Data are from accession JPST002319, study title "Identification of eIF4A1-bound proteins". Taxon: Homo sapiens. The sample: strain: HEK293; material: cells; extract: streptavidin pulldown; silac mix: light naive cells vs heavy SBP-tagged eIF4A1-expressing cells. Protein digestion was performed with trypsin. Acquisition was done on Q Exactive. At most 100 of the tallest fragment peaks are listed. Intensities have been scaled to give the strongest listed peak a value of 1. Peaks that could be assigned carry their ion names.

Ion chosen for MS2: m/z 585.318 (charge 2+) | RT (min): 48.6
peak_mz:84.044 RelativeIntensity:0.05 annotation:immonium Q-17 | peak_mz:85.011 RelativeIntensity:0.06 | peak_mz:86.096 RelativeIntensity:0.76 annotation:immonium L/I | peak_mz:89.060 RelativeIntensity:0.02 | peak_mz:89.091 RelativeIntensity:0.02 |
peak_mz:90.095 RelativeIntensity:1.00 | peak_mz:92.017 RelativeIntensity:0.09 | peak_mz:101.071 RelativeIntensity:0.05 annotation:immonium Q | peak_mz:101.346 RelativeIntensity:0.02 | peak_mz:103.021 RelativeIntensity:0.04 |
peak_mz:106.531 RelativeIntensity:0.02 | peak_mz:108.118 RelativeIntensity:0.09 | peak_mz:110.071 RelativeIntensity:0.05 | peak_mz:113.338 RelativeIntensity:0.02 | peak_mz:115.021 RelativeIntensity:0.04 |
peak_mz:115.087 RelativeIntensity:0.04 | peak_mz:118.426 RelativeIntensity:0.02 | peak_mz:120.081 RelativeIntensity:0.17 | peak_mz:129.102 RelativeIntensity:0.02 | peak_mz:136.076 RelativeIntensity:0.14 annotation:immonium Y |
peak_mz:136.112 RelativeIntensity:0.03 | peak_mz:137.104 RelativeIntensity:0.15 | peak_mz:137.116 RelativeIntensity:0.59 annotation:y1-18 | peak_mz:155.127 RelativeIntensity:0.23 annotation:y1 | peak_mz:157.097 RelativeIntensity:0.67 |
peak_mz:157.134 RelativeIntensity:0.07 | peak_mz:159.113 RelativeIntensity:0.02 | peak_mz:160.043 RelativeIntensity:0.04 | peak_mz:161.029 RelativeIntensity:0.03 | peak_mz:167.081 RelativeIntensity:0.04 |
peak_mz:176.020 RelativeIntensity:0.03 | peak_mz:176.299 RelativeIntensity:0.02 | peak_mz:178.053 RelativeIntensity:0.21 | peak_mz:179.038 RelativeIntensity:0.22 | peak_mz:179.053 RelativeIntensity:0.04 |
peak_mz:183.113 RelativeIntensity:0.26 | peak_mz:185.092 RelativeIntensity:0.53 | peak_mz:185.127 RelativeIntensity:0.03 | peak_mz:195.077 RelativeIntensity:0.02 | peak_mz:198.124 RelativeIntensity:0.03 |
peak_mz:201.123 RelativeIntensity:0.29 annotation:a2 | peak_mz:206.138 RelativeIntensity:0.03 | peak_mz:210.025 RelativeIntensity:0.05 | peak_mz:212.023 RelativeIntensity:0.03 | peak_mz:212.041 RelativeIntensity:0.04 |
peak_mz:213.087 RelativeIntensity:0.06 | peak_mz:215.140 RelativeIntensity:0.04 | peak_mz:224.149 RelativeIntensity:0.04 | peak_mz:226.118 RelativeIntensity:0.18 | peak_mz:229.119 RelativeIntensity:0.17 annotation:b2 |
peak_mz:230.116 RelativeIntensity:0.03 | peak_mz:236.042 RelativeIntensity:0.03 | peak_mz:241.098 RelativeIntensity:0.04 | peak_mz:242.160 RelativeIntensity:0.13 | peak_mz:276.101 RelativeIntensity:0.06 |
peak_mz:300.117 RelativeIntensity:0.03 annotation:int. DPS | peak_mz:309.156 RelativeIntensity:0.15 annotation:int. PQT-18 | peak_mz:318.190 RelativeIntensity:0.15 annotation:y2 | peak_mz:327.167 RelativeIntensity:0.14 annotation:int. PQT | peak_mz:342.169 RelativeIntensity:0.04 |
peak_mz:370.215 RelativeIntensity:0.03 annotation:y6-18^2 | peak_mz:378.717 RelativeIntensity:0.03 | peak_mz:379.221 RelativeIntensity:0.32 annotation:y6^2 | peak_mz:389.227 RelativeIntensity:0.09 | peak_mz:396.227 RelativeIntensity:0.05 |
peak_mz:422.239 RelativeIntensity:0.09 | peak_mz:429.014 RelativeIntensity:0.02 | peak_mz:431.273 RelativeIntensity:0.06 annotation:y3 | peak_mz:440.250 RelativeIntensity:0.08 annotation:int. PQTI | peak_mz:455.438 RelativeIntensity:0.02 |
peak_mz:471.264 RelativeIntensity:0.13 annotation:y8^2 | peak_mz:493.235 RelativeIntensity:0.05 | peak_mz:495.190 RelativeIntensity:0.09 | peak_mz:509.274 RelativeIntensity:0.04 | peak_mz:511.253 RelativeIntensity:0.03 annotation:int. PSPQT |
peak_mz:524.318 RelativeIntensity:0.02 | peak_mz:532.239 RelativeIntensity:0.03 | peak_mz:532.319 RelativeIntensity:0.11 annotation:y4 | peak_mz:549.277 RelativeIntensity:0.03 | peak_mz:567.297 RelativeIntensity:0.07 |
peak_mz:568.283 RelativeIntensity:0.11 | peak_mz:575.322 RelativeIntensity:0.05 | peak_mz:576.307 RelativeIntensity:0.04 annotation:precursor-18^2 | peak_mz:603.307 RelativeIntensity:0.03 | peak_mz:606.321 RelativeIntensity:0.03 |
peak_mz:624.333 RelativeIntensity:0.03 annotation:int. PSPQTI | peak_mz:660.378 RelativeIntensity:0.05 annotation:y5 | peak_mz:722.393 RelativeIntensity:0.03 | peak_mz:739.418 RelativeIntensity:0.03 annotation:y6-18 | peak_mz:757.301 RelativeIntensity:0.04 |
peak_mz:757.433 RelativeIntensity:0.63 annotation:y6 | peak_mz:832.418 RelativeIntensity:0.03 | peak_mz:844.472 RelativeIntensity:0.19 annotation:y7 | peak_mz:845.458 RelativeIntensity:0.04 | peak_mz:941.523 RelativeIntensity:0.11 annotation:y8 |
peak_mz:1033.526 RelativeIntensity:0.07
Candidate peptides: {"LDPSPQTIYK[Label:13C(6)15N(2)]": 0.99}
Theoretical neutral mass: 1168.6219 Da | Explained intensity: 43% | Bonds covered: 8 of 9 | Source protein: Eukaryotic translation initiation factor 4 gamma 2 (EIF4G2, P78344)